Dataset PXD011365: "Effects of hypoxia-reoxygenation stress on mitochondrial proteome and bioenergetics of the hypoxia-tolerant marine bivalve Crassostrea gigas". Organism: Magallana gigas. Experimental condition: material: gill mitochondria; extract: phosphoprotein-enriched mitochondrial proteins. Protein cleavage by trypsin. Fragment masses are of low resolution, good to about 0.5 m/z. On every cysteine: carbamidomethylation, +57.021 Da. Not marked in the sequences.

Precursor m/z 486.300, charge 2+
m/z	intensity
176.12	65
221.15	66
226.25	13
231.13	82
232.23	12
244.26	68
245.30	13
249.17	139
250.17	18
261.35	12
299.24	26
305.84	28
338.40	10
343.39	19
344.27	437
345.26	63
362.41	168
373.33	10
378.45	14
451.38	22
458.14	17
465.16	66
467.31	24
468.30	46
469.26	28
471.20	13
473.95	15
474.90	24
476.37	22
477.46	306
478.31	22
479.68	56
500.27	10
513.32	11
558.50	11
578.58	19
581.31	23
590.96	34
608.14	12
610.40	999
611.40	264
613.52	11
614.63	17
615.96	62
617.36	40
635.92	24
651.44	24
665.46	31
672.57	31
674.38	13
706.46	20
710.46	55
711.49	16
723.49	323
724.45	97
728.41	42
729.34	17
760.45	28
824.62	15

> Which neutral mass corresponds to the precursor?
970.585 Da, from (m/z − 1.00728) × 2.

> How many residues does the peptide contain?
Residues: 9.

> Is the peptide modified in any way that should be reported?
None.

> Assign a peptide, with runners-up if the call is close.
FTIPVAVPK, 0.99

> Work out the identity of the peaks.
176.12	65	n/a
221.15	66	a2
226.25	13	n/a
231.13	82	b2-H2O
232.23	12	n/a
244.26	68	y2
245.30	13	n/a
249.17	139	b2
250.17	18	n/a
261.35	12	n/a
299.24	26	n/a
305.84	28	y6²⁺
338.40	10	n/a
343.39	19	n/a
344.27	437	b3-H2O
345.26	63	n/a
362.41	168	y7²⁺ or b3
373.33	10	n/a
378.45	14	n/a
451.38	22	n/a
458.14	17	n/a
465.16	66	n/a
467.31	24	n/a
468.30	46	n/a
469.26	28	n/a
471.20	13	n/a
473.95	15	n/a
474.90	24	n/a
476.37	22	n/a
477.46	306	precursor-H2O²⁺
478.31	22	n/a
479.68	56	n/a
500.27	10	n/a
513.32	11	n/a
558.50	11	n/a
578.58	19	n/a
581.31	23	n/a
590.96	34	n/a
608.14	12	n/a
610.40	999	y6
611.40	264	n/a
613.52	11	n/a
614.63	17	n/a
615.96	62	n/a
617.36	40	n/a
635.92	24	n/a
651.44	24	n/a
665.46	31	n/a
672.57	31	n/a
674.38	13	n/a
706.46	20	y7-NH3
710.46	55	b7-H2O
711.49	16	b7-H2O isotope
723.49	323	y7
724.45	97	y7 isotope
728.41	42	b7
729.34	17	b7 isotope
760.45	28	n/a
824.62	15	n/a